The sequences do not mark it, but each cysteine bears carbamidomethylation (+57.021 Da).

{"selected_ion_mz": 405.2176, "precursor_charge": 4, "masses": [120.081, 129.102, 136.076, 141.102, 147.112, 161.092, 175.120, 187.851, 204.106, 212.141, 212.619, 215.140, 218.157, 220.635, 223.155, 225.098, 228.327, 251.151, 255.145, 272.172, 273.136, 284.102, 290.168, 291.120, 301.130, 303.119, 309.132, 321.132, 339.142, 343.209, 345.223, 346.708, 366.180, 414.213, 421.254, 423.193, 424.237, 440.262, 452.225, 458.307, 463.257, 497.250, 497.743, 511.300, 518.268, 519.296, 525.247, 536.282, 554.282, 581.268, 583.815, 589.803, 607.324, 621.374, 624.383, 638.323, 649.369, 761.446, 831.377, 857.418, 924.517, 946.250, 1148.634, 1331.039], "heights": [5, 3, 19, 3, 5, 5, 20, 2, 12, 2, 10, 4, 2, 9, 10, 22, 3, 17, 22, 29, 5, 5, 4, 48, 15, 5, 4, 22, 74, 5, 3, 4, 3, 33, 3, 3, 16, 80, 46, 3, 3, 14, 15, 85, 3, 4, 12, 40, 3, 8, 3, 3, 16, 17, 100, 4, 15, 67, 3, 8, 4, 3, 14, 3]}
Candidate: HSNIELYHLAPAPR (0.99)
Formula: C73H112N22O20
Explained intensity: 72%
Bond coverage: 11 of 13
Order not fixed by the main ion series: H1-S2, L6-Y7
Peak labels: 175.12 is y1, 272.17 is y2, 343.21 is y3, 440.26 is y4, 220.64 is y4(2+), 511.30 is y5, 624.38 is y6, 761.45 is y7, 519.30 is y9(2+), 583.82 is y10(2+), 225.10 is b2, 339.14 is b3, 452.23 is b4, 581.27 is b5, 857.42 is b7, 497.74 is b8(2+), 554.28 is b9(2+), 589.80 is b10(2+), 638.32 is b11(2+), 255.15 is y2-17, 1148.63 is y10-18, 321.13 is b3-18, 223.16 is int(HL-28), 251.15 is int(HL), 273.14 is int(YH-28), 301.13 is int(YH), 414.21 is int(LYH), 136.08 is immonium Y

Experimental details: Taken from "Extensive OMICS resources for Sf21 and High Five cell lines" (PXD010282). Species listed for the study: Spodoptera frugiperda and Trichoplusia ni. Conditions of this sample: strain: High Five; material: cells; extract: tryptic peptides, high pH reversed-phase prefractionated; method: MaxQuant Andromeda peak list, HCD FTMS. Digestion: trypsin. Multiply charged fragments may be listed at their singly charged m/z, since the data were charge-deconvoluted.